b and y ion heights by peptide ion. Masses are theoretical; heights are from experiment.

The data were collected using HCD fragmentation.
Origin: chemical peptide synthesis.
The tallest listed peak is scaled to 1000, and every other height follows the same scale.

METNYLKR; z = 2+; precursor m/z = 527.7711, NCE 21
175.1190, 321 = y1
261.0904, 596 = b2
303.2139, 80 = y2
362.1380, 151 = b3
397.7296, 976 = y6++
416.2980, 122 = y3
462.2509, 272 = y7++
579.3613, 132 = y4
639.2443, 63 = b5
693.4042, 219 = y5
752.3284, 73 = b6
794.4519, 1000 = y6
923.4945, 262 = y7

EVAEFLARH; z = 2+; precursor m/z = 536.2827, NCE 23
156.0768, 481 = y1
229.1183, 395 = b2
300.1554, 139 = b3
312.1779, 121 = y2
322.1874, 48 = y5++
383.2150, 326 = y3
386.7086, 68 = y6++
422.2272, 698 = y7++
429.1980, 155 = b4
458.7480, 24 = b8++
471.7614, 153 = y8++
496.2990, 405 = y4
576.2664, 77 = b5
643.3674, 681 = y5
689.3505, 53 = b6
772.4100, 430 = y6
843.4471, 1000 = y7
916.4887, 470 = b8

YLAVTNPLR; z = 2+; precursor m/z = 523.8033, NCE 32
175.1190, 109 = y1
277.1547, 306 = b2
300.6768, 6 = y5++
348.1918, 145 = b3
350.2110, 8 = y6++
385.2558, 65 = y3
447.2602, 14 = b4
499.2987, 71 = y4
600.3464, 358 = y5
699.4148, 274 = y6
770.4519, 1000 = y7
883.5359, 79 = y8